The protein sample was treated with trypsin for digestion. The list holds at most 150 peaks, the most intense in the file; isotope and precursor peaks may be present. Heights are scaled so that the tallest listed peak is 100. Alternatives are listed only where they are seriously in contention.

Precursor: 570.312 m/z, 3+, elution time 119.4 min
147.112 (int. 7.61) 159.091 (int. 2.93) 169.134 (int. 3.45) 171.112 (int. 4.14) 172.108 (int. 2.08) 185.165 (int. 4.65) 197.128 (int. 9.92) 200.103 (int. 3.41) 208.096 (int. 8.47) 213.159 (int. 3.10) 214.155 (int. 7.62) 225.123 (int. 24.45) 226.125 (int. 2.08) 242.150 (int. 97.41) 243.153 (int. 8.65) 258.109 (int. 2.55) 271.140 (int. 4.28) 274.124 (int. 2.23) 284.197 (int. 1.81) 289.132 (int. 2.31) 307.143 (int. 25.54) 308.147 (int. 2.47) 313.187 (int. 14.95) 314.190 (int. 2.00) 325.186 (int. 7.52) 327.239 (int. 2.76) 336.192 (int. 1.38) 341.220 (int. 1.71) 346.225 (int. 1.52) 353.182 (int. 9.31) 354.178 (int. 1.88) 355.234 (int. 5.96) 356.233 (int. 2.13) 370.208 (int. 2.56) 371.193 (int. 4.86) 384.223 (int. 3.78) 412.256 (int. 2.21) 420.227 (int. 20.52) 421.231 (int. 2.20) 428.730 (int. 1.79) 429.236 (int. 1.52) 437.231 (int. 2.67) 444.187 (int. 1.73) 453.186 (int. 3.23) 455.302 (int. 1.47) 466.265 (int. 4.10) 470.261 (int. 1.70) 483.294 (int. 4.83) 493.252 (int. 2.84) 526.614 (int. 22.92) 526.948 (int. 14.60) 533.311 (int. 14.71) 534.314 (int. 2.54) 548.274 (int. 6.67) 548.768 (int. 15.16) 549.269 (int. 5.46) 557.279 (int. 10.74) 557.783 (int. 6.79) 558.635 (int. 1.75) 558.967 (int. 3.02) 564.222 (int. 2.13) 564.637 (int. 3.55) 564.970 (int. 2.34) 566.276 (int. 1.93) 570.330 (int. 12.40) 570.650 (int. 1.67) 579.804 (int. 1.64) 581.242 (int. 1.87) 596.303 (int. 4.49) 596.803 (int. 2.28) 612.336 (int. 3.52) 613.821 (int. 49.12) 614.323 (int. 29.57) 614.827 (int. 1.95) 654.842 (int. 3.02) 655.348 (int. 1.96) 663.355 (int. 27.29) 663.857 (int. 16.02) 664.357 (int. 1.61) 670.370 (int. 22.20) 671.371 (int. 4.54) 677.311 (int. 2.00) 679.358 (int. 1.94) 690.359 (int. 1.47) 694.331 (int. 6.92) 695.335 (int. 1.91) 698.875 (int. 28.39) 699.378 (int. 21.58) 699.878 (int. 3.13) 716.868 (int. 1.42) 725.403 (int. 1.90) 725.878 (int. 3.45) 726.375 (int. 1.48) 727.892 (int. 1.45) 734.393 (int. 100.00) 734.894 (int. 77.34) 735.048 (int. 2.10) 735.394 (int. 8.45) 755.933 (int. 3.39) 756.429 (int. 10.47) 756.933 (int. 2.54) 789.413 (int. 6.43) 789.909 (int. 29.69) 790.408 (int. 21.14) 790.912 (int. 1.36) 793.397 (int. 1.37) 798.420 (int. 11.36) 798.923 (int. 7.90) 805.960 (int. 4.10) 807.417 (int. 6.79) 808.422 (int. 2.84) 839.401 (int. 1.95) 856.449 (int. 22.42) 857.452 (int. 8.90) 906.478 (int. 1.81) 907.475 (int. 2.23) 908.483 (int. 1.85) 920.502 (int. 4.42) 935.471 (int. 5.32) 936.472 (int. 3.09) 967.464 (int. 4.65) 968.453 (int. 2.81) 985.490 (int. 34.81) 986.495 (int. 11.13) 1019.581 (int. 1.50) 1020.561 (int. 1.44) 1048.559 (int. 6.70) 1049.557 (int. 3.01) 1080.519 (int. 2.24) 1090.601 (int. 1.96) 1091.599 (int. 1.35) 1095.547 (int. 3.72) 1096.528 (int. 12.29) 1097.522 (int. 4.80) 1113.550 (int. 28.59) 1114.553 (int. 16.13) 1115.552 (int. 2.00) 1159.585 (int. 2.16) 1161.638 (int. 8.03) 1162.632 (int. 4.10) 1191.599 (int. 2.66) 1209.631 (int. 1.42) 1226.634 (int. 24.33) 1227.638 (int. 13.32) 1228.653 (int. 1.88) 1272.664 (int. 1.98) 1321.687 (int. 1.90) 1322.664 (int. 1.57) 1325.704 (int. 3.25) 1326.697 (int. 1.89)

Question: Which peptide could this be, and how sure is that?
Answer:
- LQAAVLQEWHILC(+57.02)K - 0.99

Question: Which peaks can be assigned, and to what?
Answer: 734.393 y12 2+ | 242.150 b2 | 734.894 y12 2+ M+1 | 613.821 y9 2+ | 985.490 y7 | 789.909 y13-NH3 2+ | 614.323 y9 2+ M+1 | 1113.550 y8 | 698.875 y11 2+ | 663.355 y10 2+ | 307.143 y2 | 225.123 b2-NH3 | 1226.634 y9 | 856.449 y6 | 670.370 y5 | 699.378 y11 2+ M+1 | 790.408 y13-NH3 2+ M+1 | 420.227 y3 | 1114.553 y8 M+1 | 663.857 y10 2+ M+1 | 548.768 y8-NH3 2+ | 313.187 b3 | 533.311 y4 | 1227.638 y9 M+1 | 1096.528 y8-NH3 | 798.420 y13 2+ | 986.495 y7 M+1 | 557.279 y8 2+ | 353.182 int. LQE-H2O | 857.452 y6 M+1 | 243.153 b2 M+1 | 735.394 y12 2+ M+2 | 798.923 y13 2+ M+1 | 214.155 a2 | 147.112 y1 | 557.783 y8 2+ M+1 | 548.274 y8-H2O 2+ | 789.413 y13-H2O 2+ | 355.234 int. AAVL | 549.269 y8-NH3 2+ M+1 | 371.193 int. LQE | 483.294 b5 | 1097.522 y8-NH3 M+1 | 185.165 int. VL-CO | 671.371 y5 M+1 | 271.140 int. QAA | 171.112 int. AV | 466.265 b5-NH3 | 384.223 b4 | 1095.547 y8-H2O | 564.637 parent-NH3 3+ | 725.878 y12-NH3 2+ | 200.103 int. QA | 1325.704 y10 | 453.186 int. EWH | 699.878 y11 2+ M+2 | 213.159 int. VL | 654.842 y10-NH3 2+ | 159.091 W immonium | 493.252 y7 2+ | 437.231 int. WHI | 370.208 int. QAAV | 258.109 int. QE | 534.314 y4 M+1 | 308.147 y2 M+1 | 564.970 parent-NH3 3+ M+1 | 289.132 y2-H2O | 274.124 int. LC(+57.02) | 412.256 int. AVLQ | 421.231 y3 M+1 | 1159.585 b10-NH3 | 172.108 int. QA-CO | 226.125 b2-NH3 M+1 | 314.190 b3 M+1 | 1115.552 y8 M+2 | 1272.664 b11-NH3 | 655.348 y10-NH3 2+ M+1 | 614.827 y9 2+ M+2 | 566.276 int. EWHI | 1326.697 y10 M+1 | 581.242 int. QEWH | 284.197 int. AVL | 428.730 y6 2+ | 444.187 int. QEW | 341.220 int. VLQ | 470.261 int. VLQE | 579.804 b10-H2O 2+ | 664.357 y10 2+ M+2 | 429.236 y6 2+ M+1 | 726.375 y12-NH3 2+ M+1 | 690.359 y11-NH3 2+ | 790.912 y13-NH3 2+ M+2

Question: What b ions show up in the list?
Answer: b2, b3, b4 and b5.

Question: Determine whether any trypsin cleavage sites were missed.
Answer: Zero.

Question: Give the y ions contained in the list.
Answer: y1, y2, y3, y4, y5, y6, y7, y8, y9, y10, y11, y12 and y13.